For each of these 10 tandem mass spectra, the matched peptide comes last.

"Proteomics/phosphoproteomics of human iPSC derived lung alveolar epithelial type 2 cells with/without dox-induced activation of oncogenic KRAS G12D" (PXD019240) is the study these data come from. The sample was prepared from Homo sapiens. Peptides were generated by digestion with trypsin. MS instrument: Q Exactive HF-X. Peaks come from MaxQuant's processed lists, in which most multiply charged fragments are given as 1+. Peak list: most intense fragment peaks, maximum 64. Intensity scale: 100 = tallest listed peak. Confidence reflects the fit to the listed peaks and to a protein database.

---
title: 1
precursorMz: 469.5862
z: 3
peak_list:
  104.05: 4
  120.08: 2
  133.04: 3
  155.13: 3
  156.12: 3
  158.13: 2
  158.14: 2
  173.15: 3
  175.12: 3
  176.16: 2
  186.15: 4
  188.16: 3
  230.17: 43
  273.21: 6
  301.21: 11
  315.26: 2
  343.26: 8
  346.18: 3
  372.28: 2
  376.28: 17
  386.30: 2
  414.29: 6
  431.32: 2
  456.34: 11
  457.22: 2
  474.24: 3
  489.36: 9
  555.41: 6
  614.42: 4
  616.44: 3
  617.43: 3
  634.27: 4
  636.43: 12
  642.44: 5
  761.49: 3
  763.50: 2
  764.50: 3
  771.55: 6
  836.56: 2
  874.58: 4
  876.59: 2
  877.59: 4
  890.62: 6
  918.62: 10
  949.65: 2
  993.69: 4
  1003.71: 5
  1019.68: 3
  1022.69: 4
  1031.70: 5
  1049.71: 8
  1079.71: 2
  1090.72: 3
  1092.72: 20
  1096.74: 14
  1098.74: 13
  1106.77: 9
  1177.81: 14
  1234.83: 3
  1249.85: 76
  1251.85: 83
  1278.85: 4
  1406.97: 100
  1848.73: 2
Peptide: (+229.16)-LLVSMC(+57.02)QGNR
Est. probability: 90%
PTMs: a TMT 6/10/11-plex tag on the N-terminus and carbamidomethylation on C6; Organism: Homo sapiens; Precursor neutral mass: 1405.737 Da
What each peak is:
104.05: imm M
133.04: imm C(cam)
175.12: y1
230.17: cleaved tag
315.26: a1
343.26: b1
346.18: y3
456.34: b2
457.22: y4-NH3
474.24: y4
555.41: b3
634.27: y5
642.44: b4

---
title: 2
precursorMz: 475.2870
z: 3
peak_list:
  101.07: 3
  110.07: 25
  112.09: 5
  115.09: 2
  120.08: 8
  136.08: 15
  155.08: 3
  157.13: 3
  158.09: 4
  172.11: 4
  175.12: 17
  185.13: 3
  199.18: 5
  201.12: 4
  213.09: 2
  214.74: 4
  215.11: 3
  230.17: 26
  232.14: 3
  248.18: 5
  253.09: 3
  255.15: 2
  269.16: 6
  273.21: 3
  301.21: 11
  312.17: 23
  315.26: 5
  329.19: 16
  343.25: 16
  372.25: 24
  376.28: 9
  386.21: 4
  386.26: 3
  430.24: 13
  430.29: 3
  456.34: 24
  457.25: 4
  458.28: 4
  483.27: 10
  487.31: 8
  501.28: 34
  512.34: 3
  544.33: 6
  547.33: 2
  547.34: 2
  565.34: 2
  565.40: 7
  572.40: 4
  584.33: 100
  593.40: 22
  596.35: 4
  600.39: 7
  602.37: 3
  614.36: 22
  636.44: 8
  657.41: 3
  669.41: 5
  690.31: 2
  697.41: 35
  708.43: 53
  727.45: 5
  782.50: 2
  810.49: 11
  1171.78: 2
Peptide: (+229.16)-AAPDILIATPGR
Est. probability: 99%
PTMs: a TMT 6/10/11-plex tag on the N-terminus; Organism: Homo sapiens; Precursor neutral mass: 1422.839 Da
What each peak is:
112.09: imm R-NH3
155.08: internal PG
157.13: internal IA-CO
158.09: y1-NH3
175.12: y1
185.13: internal IA
213.09: internal PD
215.11: y2-NH3
230.17: cleaved tag
232.14: y2
273.21: a1
301.21: b1
312.17: y3-NH3
329.19: y3
372.25: b2
430.24: y4
483.27: y5-H2O
501.28: y5
584.33: b4
596.35: y6-H2O
614.36: y6
669.41: a5
697.41: b5
727.45: y7
782.50: a6
810.49: b6

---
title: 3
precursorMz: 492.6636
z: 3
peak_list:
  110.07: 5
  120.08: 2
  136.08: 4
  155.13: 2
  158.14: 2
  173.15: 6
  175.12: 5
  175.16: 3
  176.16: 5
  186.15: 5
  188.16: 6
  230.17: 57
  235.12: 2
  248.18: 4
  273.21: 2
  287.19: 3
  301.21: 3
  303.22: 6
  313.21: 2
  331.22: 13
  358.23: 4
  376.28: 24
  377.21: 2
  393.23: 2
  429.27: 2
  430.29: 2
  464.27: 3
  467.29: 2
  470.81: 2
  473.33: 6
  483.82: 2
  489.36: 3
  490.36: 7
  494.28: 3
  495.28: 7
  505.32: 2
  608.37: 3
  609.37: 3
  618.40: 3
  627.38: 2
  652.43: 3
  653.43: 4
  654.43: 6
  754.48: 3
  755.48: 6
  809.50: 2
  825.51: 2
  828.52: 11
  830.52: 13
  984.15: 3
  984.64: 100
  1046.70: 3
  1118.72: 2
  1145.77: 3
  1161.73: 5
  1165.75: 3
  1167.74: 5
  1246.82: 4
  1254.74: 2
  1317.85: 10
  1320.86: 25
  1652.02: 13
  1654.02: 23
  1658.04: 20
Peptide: (+229.16)-TVAK(+229.16)LEK(+229.16)
Est. probability: 90%
PTMs: a TMT 6/10/11-plex tag on the N-terminus, a TMT 6/10/11-plex tag on K4 and a TMT 6/10/11-plex tag on K7; Organism: Homo sapiens; Precursor neutral mass: 1474.969 Da
What each peak is:
230.17: cleaved tag
303.22: a1
331.22: b1
376.28: y1
430.29: b2
473.33: a3
505.32: y2
618.40: y3
1046.70: y5
1145.77: y6

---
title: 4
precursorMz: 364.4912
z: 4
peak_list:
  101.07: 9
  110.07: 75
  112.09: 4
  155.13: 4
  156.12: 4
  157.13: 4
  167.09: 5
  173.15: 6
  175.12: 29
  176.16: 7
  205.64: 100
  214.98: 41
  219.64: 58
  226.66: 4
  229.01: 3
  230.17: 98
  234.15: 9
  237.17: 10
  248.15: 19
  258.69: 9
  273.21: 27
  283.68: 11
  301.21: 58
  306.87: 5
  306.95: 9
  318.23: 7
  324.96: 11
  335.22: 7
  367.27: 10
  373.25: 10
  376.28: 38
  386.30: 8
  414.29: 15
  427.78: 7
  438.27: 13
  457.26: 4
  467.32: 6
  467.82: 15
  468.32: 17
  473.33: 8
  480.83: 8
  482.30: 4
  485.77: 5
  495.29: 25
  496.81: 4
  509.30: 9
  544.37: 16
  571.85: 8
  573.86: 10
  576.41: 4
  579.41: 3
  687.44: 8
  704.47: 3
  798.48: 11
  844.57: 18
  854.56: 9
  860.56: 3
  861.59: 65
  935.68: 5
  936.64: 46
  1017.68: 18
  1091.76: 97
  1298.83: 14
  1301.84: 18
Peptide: (+229.16)-AHGVQK(+229.16)K(+229.16)
Est. probability: 99%
PTMs: a TMT 6/10/11-plex tag on the N-terminus, a TMT 6/10/11-plex tag on K6 and a TMT 6/10/11-plex tag on K7; Organism: Homo sapiens; Precursor neutral mass: 1453.936 Da
What each peak is:
101.07: imm Q
110.07: imm H
219.64: b2 2+
230.17: cleaved tag
248.15: b3 2+
273.21: a1
301.21: b1
367.27: y2 2+
376.28: y1
438.27: b2
480.83: y4 2+
495.29: b3
844.57: y3-NH3
861.59: y3
1017.68: y5

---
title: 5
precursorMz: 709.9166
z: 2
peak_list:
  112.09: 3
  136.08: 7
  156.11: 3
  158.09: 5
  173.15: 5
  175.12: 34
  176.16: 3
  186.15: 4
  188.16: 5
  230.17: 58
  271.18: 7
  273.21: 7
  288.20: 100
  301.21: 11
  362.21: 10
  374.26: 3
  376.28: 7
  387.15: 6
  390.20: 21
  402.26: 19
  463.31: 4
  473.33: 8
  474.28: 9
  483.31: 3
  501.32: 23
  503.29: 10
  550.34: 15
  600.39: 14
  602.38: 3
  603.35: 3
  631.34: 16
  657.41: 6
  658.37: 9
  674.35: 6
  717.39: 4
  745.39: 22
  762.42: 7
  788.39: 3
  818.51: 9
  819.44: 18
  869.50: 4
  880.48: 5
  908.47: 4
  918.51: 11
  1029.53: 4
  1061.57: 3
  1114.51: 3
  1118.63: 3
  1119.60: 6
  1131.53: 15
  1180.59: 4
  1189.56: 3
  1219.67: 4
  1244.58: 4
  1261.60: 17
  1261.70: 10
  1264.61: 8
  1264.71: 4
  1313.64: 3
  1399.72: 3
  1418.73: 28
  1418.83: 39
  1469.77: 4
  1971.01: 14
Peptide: (+229.16)-ATVVGPDSSK(+229.16)
Est. probability: 99%
PTMs: a TMT 6/10/11-plex tag on the N-terminus and a TMT 6/10/11-plex tag on K10; Organism: Homo sapiens; Precursor neutral mass: 1417.819 Da
What each peak is:
230.17: cleaved tag
273.21: a1
301.21: b1
374.26: a2
376.28: y1
387.15: internal PDSS
402.26: b2
463.31: y2
473.33: a3
483.31: b3-H2O
501.32: b3
550.34: y3
600.39: b4
657.41: b5
745.39: y5-NH3
762.42: y5
819.44: y6
869.50: b7
918.51: y7
1118.63: y9
1418.83: p

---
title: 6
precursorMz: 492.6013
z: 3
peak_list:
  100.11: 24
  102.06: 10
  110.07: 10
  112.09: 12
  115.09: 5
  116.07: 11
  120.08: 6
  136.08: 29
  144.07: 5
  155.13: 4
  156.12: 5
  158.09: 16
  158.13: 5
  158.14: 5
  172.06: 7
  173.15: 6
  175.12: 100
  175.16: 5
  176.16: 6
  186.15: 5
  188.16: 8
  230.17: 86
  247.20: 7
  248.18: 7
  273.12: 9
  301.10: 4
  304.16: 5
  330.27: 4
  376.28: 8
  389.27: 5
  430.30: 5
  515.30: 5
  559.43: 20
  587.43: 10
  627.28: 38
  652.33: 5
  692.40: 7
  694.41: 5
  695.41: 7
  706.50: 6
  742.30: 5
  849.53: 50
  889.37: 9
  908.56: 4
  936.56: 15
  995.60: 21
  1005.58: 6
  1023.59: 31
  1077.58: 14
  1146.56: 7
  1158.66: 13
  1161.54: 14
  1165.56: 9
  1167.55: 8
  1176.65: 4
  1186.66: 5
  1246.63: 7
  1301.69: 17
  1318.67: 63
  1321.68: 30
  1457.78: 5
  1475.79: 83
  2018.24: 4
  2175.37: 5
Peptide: (+229.16)-K(+229.16)FDSSYDR
Est. probability: 99%
PTMs: a TMT 6/10/11-plex tag on the N-terminus and a TMT 6/10/11-plex tag on K1; Precursor neutral mass: 1474.782 Da
What each peak is:
112.09: imm R-NH3
120.08: imm F
136.08: imm Y
158.09: y1-NH3
175.12: y1
230.17: cleaved tag
273.12: y2-NH3
559.43: a1
587.43: b1
627.28: y5
706.50: a2
742.30: y6
849.53: b3
889.37: y7
908.56: a4
936.56: b4
995.60: a5
1005.58: b5-H2O
1023.59: b5
1158.66: a6
1186.66: b6
1301.69: b7
1475.79: p

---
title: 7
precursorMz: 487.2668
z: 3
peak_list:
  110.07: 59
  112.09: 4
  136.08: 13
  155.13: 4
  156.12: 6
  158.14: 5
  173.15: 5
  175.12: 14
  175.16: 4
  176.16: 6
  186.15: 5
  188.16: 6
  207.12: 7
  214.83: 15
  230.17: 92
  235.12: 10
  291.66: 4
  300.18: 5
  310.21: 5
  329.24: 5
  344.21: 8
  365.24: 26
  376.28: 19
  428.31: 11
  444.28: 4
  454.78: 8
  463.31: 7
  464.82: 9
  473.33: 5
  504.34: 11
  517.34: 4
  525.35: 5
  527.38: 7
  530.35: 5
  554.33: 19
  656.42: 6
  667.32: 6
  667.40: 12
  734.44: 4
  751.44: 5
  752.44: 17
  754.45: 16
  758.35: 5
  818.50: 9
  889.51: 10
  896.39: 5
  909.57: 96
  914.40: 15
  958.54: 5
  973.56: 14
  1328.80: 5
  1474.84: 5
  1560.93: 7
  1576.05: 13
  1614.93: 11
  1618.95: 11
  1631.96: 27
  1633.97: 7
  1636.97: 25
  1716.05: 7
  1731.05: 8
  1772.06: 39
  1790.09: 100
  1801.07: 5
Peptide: (+229.16)-VVVEHGTYGNR
Est. probability: 90%
PTMs: a TMT 6/10/11-plex tag on the N-terminus; Organism: Homo sapiens; Precursor neutral mass: 1458.779 Da
What each peak is:
110.07: imm H
112.09: imm R-NH3
136.08: imm Y
175.12: y1
230.17: cleaved tag
329.24: b1
428.31: b2
527.38: b3
656.42: b4
667.32: y6

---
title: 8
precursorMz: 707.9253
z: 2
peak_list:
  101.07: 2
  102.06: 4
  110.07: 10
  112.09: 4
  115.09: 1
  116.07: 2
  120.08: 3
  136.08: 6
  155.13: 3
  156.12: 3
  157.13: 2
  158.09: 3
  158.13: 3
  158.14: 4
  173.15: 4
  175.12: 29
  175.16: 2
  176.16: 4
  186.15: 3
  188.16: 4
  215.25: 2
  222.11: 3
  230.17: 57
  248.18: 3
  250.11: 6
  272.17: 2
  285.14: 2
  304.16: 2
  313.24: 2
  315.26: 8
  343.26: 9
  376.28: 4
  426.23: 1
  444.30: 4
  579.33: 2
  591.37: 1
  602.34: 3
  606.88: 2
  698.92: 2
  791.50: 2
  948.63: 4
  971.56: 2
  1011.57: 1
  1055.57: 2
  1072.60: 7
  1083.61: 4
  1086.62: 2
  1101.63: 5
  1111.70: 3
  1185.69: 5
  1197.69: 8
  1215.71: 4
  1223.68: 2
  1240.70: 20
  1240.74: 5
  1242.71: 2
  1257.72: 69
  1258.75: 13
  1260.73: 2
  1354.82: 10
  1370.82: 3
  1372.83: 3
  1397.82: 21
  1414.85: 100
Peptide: (+229.16)-LTFK(+229.16)YER
Est. probability: 99%
PTMs: a TMT 6/10/11-plex tag on the N-terminus and a TMT 6/10/11-plex tag on K4; Precursor neutral mass: 1413.836 Da
What each peak is:
102.06: imm E
112.09: imm R-NH3
120.08: imm F
136.08: imm Y
158.09: y1-NH3
175.12: y1
230.17: cleaved tag
304.16: y2
315.26: a1
343.26: b1
444.30: b2
591.37: b3
698.92: p-H2O 2+
948.63: b4
971.56: y5
1055.57: y6-NH3
1072.60: y6
1111.70: b5
1240.74: b6
1414.85: p

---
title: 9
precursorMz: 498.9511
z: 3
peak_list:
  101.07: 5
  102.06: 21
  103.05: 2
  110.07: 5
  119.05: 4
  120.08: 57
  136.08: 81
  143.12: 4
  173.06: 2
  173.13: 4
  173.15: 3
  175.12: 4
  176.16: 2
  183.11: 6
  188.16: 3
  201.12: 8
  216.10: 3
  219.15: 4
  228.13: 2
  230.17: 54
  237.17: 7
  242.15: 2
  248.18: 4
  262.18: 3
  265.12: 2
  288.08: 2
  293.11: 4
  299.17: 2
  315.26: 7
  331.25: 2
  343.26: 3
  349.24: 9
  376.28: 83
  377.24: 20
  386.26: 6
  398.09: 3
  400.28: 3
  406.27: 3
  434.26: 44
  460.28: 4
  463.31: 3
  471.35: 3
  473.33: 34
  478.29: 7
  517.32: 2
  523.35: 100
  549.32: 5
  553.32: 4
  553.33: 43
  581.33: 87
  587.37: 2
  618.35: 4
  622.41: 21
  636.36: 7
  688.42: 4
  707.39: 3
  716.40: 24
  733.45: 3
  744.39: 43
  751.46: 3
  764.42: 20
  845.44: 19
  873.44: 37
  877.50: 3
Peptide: (+229.16)-FGFYEVFK(+229.16)
Est. probability: 99%
PTMs: a TMT 6/10/11-plex tag on the N-terminus and a TMT 6/10/11-plex tag on K8; Organism: Homo sapiens; Precursor neutral mass: 1493.831 Da
What each peak is:
102.06: imm E
120.08: imm F
136.08: imm Y
230.17: cleaved tag
262.18: y2 2+
265.12: internal YE-CO
293.11: internal YE
349.24: a1
376.28: y1
377.24: b1
406.27: a2
434.26: b2
523.35: y2
553.33: a3
581.33: b3
622.41: y3
716.40: a4
733.45: y4-H2O
744.39: b4
751.46: y4
845.44: a5
873.44: b5

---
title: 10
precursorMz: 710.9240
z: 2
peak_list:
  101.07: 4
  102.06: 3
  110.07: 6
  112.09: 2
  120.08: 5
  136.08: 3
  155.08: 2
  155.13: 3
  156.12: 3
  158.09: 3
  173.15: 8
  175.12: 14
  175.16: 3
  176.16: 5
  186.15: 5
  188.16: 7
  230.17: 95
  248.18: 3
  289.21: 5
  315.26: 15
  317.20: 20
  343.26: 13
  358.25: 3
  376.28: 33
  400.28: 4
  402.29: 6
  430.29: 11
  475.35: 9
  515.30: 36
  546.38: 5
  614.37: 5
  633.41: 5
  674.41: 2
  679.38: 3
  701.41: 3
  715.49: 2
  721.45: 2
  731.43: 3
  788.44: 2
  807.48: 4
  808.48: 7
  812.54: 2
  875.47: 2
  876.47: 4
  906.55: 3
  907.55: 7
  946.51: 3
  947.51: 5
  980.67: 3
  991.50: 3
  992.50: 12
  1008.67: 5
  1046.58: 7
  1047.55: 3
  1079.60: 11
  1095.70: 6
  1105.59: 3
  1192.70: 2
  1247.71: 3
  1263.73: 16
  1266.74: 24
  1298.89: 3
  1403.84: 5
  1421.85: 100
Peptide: (+229.16)-IGDVSSSAVK(+229.16)
Est. probability: 99%
PTMs: a TMT 6/10/11-plex tag on the N-terminus and a TMT 6/10/11-plex tag on K10; Organism: Homo sapiens; Precursor neutral mass: 1419.833 Da
What each peak is:
230.17: cleaved tag
315.26: a1
343.26: b1
376.28: y1
400.28: b2
475.35: y2
515.30: b3
546.38: y3
614.37: b4
633.41: y4
701.41: b5
788.44: b6
807.48: y6
875.47: b7
906.55: y7
946.51: b8